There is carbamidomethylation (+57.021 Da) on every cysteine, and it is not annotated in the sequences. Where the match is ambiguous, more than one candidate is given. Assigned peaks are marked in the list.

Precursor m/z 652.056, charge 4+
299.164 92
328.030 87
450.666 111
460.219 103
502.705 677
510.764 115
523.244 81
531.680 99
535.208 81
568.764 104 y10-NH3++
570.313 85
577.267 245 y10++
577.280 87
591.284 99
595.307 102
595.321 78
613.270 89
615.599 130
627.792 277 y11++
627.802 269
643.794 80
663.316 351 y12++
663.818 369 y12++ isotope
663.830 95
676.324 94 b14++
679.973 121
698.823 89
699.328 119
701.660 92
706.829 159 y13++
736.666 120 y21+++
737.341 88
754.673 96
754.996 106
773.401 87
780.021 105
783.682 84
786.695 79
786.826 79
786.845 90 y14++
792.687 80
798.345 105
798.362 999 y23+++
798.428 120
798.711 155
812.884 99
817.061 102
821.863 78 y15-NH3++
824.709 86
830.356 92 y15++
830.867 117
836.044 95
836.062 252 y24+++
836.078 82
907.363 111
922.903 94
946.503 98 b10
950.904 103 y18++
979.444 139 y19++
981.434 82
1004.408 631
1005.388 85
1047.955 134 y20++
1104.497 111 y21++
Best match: VLGQLHGGPSSCSATGTNRSDQYGR
Probability correct: 99%
Monoisotopic mass: 2604.2099 Da; Bond coverage: 12 of 24; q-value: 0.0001; Taxon: Achromobacter lyticus

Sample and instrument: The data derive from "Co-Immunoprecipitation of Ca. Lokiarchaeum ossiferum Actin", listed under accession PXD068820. The biological material was derived from Candidatus Lokiarchaeum ossiferum. Sample conditions: material: formaldehyde-crosslinked cell lysate; treatment: anti-Lokiactin antibody pull-down; extract: immunoprecipitation, on-bead digest. The peptides come from proteins digested with trypsin. Instrument for these spectra: timsTOF HT.